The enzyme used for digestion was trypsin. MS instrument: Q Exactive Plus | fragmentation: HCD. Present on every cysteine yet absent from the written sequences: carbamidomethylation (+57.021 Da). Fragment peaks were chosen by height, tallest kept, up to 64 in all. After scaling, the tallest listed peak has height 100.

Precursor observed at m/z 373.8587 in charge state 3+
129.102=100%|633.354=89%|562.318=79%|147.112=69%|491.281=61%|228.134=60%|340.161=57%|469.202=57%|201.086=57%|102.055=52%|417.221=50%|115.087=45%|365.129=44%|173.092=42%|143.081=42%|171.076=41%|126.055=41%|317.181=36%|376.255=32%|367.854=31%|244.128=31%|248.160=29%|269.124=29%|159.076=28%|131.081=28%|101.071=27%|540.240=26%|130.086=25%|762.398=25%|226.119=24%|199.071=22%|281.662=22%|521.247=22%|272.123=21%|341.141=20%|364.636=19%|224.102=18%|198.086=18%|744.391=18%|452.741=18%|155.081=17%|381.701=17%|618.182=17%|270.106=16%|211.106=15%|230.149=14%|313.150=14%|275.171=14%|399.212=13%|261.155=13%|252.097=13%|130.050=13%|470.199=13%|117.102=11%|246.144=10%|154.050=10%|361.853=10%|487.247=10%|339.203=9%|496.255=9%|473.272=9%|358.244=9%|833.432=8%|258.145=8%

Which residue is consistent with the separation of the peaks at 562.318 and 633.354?
Between the peaks lies a gap of 71.036, matching alanine (A), for which the residue mass is 71.037.

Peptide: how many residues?
11 residues in total.

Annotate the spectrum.
y1 +K at 147.112; y2 +T at 248.160; y3 +K at 376.255; y4 +D at 491.281; y4++ at 246.144; y5 +A at 562.318; y5++ at 281.662; y6 +A at 633.354; y6++ at 317.181; y7 +E at 762.398; y7++ at 381.701; y8 +A at 833.432; y8++ at 417.221; y9++ +A at 452.741; y10++ +S at 496.255; y1-H2O at 129.102; y1-NH3 at 130.086; y2-H2O at 230.149; y3-H2O at 358.244; y4-H2O at 473.272; y7-H2O at 744.391; y10-H2O++ at 487.247; b2-H2O at 198.086; b2-NH3 at 199.071; b3-H2O at 269.124; b3-NH3 at 270.106; b4-H2O at 340.161; b4-NH3 at 341.141; b5-H2O at 469.202; b6-H2O at 540.240; a1 at 101.071; parent-H2O+++ at 367.854; int AA-CO at 115.087; int SA-CO at 131.081; int AA at 143.081; int SA at 159.076; int AE-CO at 173.092; int AE at 201.086; int DK at 244.128; int AAE at 272.123; immonium E at 102.055

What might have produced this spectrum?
{"QSAAEAADKTK": "99%"}

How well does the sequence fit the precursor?
The m/z calculates to 373.8595, so the error is -2.2 ppm.